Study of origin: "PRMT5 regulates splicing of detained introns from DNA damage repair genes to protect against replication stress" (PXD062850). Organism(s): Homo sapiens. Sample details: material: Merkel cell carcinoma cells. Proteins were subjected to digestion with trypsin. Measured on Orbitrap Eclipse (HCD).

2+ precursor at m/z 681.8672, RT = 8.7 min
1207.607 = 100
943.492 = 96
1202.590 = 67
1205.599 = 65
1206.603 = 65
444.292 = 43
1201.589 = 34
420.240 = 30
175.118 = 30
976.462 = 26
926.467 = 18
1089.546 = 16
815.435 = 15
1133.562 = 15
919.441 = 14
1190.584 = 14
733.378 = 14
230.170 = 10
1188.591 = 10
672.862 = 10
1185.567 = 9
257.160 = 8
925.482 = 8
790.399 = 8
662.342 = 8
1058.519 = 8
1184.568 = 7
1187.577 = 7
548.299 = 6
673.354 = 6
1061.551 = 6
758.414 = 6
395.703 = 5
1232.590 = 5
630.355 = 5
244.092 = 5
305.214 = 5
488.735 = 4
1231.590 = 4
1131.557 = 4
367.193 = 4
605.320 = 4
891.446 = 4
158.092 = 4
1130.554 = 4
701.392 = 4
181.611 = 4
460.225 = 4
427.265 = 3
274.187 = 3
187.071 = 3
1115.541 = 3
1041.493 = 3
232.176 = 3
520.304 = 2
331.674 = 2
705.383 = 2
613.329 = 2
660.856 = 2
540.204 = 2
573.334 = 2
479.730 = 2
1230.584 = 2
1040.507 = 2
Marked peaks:
175.118 → y1
274.187 → y2
444.292 → y4
573.334 → y5
630.355 → y6
701.392 → y7
758.414 → y8
815.435 → y9
943.492 → y10
420.240 → b1
548.299 → b2
605.320 → b3
662.342 → b4
733.378 → b5
790.399 → b6
919.441 → b7
976.462 → b8
1089.546 → b9
158.092 → y1-NH3
257.160 → y2-NH3
427.265 → y4-NH3
613.329 → y6-NH3
925.482 → y10-H2O
926.467 → y10-NH3
520.304 → a2
705.383 → a5
891.446 → a7
1061.551 → a9
672.862 → precursor-H2O++
673.354 → precursor-NH3++
187.071 → GE internal
244.092 → GEG internal
305.214 → cleaved tag
Rank 1: [TMTpro]-DQGGAGEGLVR
How sure: 99%
Modifications: a TMTpro tag on the N-terminus
Elemental formula: C50[13C]7H96N16[15N]2O20
Source protein: Microtubule-associated protein 2 (MAP2, P11137)
Measured neutral mass: 1361.720 Da